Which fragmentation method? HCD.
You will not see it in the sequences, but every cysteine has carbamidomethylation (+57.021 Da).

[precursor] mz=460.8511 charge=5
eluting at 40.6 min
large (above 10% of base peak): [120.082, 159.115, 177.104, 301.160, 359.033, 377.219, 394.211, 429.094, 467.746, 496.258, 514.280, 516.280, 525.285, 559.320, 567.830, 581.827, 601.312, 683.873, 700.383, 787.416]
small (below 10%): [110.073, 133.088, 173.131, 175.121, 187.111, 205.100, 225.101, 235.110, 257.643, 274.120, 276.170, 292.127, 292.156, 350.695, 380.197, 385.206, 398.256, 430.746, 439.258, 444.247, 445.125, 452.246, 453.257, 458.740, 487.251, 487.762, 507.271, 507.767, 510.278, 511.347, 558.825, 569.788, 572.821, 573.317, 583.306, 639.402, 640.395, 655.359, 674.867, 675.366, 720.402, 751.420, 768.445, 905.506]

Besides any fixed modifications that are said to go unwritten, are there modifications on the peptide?
The answer is no.

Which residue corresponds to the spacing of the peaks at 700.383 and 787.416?
The two peaks differ by 87.033; this matches serine (S), residue mass 87.032.

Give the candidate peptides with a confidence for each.
KRLLQEHSGIFGFSVSHTTR
Est. probability: 99%

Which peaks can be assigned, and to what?
110.073 [Imm-H], 120.082 [Imm-F], 159.115 [int SV-CO], 175.121 [y1], 177.104 [int FG-CO], 187.111 [int SV], 205.100 [int FG], 225.101 [int HS], 235.110 [int FS], 257.643 [y4²⁺], 276.170 [y2], 292.156 [y5-H2O²⁺], 301.160 [y5²⁺], 350.695 [y6²⁺], 377.219 [y3], 380.197 [y10³⁺], 385.206 [y7-H2O²⁺], 394.211 [y7²⁺], 458.740 [y8-H2O²⁺], 467.746 [y8²⁺], 487.251 [y9-H2O²⁺], 496.258 [y9²⁺], 514.280 [y4], 569.788 [y10²⁺], 583.306 [y5-H2O], 601.312 [y5], 700.383 [y6], 787.416 [y7]

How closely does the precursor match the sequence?
Against the calculated m/z of 460.8510, the error is +0.2 ppm.

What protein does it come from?
Guanylate kinase (GUK1, Q16774), residues 22 to 41.

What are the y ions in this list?
y1, y2, y3, y4, y5, y6, y7, y8, y9 and y10.